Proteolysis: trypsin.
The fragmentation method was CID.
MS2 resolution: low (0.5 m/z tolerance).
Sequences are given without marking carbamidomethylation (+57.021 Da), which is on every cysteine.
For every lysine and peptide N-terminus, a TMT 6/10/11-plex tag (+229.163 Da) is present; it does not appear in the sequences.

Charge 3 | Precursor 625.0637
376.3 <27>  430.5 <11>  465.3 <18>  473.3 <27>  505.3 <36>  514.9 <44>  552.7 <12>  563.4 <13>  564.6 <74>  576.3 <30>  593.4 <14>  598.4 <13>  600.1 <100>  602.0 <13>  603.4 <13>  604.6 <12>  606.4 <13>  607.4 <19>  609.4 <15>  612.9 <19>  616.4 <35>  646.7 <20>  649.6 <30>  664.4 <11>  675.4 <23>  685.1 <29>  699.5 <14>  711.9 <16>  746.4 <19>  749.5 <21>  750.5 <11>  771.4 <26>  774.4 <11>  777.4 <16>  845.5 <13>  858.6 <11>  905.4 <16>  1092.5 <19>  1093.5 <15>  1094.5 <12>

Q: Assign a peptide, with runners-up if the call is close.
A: KAEAAVVAVAEK (confidence 99%)

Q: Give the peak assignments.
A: 376.3 -> y1; 465.3 -> b5++; 505.3 -> y2; 514.9 -> b6++; 564.6 -> b7++; 576.3 -> y3; 600.1 -> b8++; 649.6 -> b9++; 675.4 -> y4; 685.1 -> b10++; 746.4 -> y5; 749.5 -> b11++; 845.5 -> y6; 858.6 -> b4

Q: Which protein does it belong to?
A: Selenoprotein H (SELENOH, Q8IZQ5), residues 9 to 20.